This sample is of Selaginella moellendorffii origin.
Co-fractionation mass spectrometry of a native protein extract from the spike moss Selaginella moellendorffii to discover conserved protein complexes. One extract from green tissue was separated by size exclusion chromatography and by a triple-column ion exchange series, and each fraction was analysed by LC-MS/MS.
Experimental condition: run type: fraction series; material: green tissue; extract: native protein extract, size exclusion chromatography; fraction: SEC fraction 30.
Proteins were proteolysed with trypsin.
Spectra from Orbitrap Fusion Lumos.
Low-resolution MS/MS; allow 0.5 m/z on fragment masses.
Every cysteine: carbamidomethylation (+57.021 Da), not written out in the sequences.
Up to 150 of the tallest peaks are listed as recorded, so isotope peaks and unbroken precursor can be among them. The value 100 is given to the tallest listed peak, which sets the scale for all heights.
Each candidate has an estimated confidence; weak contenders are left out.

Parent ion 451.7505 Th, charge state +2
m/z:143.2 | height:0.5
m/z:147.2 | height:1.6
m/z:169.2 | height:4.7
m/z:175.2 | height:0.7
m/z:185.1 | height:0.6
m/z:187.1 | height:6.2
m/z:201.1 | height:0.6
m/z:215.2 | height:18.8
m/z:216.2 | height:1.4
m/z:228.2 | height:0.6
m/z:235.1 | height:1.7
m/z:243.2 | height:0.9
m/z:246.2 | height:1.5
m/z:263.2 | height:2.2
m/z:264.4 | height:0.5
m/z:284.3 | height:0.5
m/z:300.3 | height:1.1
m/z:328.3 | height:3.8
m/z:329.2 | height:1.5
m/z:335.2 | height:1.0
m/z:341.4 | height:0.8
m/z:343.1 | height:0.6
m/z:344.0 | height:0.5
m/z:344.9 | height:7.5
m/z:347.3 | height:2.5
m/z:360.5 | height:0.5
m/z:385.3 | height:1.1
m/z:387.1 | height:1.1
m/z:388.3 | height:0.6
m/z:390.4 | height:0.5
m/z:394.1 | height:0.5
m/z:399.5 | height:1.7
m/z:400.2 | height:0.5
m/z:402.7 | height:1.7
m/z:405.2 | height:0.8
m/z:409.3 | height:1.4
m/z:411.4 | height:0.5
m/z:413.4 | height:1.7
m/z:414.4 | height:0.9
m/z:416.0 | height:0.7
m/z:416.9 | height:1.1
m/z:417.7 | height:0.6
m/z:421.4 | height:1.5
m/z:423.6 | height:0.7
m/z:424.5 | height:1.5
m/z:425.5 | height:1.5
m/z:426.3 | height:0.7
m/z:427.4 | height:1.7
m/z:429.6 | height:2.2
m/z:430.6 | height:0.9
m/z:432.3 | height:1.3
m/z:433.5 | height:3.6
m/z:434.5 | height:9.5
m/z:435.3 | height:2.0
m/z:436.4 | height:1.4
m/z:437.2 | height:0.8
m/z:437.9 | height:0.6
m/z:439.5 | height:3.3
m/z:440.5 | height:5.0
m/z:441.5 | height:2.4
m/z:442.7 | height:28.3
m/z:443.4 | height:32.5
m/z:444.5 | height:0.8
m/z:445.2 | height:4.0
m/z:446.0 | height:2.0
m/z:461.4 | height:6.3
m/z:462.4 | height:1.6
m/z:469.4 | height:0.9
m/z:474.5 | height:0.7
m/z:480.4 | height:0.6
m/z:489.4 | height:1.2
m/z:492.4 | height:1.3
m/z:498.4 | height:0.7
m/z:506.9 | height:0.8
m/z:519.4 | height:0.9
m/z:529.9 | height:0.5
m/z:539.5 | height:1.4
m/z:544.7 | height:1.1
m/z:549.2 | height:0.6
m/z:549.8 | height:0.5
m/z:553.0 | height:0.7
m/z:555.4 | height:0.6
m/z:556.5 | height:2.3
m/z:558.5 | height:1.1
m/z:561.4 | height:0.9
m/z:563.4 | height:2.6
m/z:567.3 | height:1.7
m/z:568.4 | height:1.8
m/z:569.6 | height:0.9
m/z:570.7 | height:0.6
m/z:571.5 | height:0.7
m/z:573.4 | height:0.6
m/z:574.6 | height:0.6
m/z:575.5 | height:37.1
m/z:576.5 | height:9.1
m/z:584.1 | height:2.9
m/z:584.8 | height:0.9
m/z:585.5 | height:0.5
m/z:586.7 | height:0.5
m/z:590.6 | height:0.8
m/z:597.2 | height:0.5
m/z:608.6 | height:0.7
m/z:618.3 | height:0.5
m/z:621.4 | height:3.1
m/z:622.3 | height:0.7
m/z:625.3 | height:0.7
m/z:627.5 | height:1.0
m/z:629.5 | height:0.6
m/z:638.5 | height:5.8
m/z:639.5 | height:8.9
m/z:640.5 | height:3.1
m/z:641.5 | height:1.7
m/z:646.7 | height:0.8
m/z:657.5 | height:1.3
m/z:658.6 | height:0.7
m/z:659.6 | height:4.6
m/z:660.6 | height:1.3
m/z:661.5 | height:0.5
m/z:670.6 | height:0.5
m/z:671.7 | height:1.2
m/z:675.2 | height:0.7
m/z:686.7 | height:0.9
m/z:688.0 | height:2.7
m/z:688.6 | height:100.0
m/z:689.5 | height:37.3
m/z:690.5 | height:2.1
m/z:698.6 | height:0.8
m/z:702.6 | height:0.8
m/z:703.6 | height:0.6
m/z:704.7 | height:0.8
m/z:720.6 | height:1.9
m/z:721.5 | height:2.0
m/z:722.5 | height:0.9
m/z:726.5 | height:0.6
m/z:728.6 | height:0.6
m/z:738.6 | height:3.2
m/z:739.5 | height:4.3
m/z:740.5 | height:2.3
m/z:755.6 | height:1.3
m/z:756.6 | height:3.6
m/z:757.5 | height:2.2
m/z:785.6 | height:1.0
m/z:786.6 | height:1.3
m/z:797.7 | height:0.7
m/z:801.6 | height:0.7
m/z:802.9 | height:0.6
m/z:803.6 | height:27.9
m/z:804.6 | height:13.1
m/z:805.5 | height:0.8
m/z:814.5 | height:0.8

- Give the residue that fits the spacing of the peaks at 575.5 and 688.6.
  The gap comes to 113.1. The residue that fits is leucine or isoleucine (L/I), residue mass 113.1.

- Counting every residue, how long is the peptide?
  The peptide has 8 residues.

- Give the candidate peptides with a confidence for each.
  VDINNTVK
Assignment confidence: secure

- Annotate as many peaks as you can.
  215.2 → b2
328.3 → b3
344.9 → y6++
347.3 → y3
442.7 → prec-H2O++
461.4 → y4
462.4 → y4 isotope
556.5 → b5
575.5 → y5
576.5 → y5 isotope
639.5 → b6-H2O
688.6 → y6
689.5 → y6 isotope
738.6 → b7-H2O
739.5 → b7-NH3
740.5 → b7-NH3 isotope
756.6 → b7
757.5 → b7 isotope
803.6 → y7
804.6 → y7 isotope